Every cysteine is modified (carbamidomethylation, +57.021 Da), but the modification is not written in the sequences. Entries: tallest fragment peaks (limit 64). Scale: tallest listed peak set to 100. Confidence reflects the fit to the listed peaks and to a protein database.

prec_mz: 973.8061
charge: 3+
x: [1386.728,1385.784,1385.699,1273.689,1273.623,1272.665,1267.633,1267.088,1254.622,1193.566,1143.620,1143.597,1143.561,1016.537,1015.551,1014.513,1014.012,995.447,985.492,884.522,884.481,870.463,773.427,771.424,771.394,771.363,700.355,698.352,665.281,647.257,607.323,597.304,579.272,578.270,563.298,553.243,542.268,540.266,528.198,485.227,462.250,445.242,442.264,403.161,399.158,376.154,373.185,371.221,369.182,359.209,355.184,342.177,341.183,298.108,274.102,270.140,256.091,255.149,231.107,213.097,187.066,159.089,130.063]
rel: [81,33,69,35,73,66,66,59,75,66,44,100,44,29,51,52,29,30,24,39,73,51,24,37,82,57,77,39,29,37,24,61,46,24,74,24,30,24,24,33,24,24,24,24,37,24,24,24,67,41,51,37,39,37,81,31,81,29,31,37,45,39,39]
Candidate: ADSIFTEEGETPAWLEQMIAHTTWR (0.99)
Modifications: none | Error: +14.4 ppm | Source protein: Negative elongation factor C/D (NELFCD, Q8IXH7) | Position in protein: 132-156 | Order not shown by the fragments: A1-S3, T6-E8, E10-W14, L15-E16, Q17-M18, T23-R25
Fragment matches:
mz,ion
462.250,y(3)
563.298,y(4)
700.355,y(5)
771.394,y(6)
884.481,y(7)
1143.561,y(9)
1385.699,y(11)
985.492,y(16)++
1014.012,y(17)++
1193.566,y(20)++
1267.088,y(21)++
274.102,b(3)
1254.622,y(10)-H2O
256.091,b(3)-H2O
369.182,b(4)-H2O
597.304,internal PAWLE
159.089,W immonium
1014.513,y(17)++ isotope

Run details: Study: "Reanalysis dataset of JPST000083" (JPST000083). The sample comes from Homo sapiens. Recorded for this sample: strain: 414C2 induced pluripotent stem cell line; material: cells. Enzyme: trypsin. Mass spectrometer: TripleTOF 5600.